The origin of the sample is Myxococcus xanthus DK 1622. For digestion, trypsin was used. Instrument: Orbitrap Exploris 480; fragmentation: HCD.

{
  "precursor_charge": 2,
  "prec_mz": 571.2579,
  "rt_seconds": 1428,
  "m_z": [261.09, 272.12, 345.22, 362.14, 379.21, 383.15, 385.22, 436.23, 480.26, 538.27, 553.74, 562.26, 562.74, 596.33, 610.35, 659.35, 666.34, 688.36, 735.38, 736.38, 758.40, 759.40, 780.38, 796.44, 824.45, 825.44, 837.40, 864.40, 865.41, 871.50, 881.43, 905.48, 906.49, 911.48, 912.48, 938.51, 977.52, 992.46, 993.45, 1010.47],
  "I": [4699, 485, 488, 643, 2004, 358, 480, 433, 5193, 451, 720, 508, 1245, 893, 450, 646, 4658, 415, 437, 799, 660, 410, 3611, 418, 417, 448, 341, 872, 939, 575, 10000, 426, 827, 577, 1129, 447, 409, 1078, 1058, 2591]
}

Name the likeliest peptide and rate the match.
METNWTFGR (0.99)

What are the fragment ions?
b2 261.09, b3 362.14, y3 379.21, y4 480.26, y5 666.34, y6 780.38, y7-NH3 864.40, y7-NH3 isotope 865.41, y7 881.43, y8-H2O 992.46, y8-NH3 993.45, y8 1010.47

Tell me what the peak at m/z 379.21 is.
It is y3 at m/z 379.21: the last 3 residues (FGR), charge 1+.

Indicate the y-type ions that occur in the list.
y3, y4, y5, y6, y7 and y8.

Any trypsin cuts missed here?
No site was missed.